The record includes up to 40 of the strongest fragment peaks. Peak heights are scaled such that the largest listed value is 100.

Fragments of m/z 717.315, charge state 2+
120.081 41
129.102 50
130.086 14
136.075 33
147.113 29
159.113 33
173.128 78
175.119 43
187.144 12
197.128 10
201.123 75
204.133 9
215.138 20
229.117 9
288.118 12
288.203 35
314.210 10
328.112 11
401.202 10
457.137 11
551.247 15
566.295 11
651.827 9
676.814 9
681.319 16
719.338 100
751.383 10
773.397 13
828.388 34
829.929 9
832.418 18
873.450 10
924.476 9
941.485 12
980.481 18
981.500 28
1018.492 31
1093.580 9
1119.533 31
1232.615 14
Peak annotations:
- y1 +R, 175.119
- y2 +L, 288.203
- y4 +YD, 566.295
- y5 +D, 681.319
- y6 +F, 828.388
- b3-H2O, 328.112
- immonium F, 120.081
- immonium Y, 136.075
Suggested sequence: ESEM(+15.99)IFDYDLR
Estimated confidence: 99%
Next best: nothing close
Calculated mass: 1432.6180 Da | Explained intensity: 24% | Backbone bonds with an ion: 5 of 10 | Neutral mass: 1432.615 Da

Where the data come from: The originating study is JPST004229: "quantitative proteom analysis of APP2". Taxon: Arabidopsis thaliana. The study examines how Rubisco large subunit (RbcL) in Arabidopsis is processed at its N-terminus by chloroplast aminopeptidases (MetAP1C, AMPP2) and the acetyltransferase GNAT7. It asks how disrupting this pathway affects Rubisco assembly, stimulation and stability. This dataset is a quantitative proteome analysis related to AMPP2. Protease for the digest: trypsin. Fragmentation: HCD; instrument: Orbitrap Exploris 480.